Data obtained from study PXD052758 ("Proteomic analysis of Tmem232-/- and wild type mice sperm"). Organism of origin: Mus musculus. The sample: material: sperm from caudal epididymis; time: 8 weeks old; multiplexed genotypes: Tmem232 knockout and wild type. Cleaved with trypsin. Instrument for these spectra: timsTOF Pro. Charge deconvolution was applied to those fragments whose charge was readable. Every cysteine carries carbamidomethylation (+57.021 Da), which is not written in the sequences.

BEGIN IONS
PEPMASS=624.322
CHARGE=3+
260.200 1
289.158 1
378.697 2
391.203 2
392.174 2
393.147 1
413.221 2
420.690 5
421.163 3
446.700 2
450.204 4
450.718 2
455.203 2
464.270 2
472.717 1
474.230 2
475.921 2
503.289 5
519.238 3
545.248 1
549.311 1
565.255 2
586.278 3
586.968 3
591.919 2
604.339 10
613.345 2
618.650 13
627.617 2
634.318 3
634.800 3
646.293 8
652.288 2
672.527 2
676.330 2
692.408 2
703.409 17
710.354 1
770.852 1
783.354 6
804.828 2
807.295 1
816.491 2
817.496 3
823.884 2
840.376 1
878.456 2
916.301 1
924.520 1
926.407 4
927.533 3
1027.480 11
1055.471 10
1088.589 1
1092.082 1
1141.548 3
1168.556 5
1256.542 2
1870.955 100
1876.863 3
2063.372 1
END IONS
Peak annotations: {"y2": 289.158, "b6++": 392.174, "b7++": 420.690, "b8-H2O++": 455.203, "y8-NH3++": 464.270, "y4": 503.289, "b9-H2O++": 519.238, "y5": 604.339, "y11++": 613.345, "precursor-NH3+++": 618.650, "b11++": 634.318, "b5": 646.293, "b12-NH3++": 676.330, "y6": 703.409, "b6": 783.354, "y7": 816.491, "b7": 840.376, "y8-NH3": 927.533, "b9": 1055.471, "y10": 1088.589, "b10": 1168.556, "precursor": 1870.955}
Putative peptide: RLCTDHGSQLVTITNR
Confidence in the match: confident
Elemental formula: C76H131N27O26S
Protein match: C-type mannose receptor 2 (Mrc2, Q64449)
Position in protein: 546-561
Observed mass: 1869.944 Da
Order not fixed by the main ion series: R1-D5, S8-Q9, I13-T14, N15-R16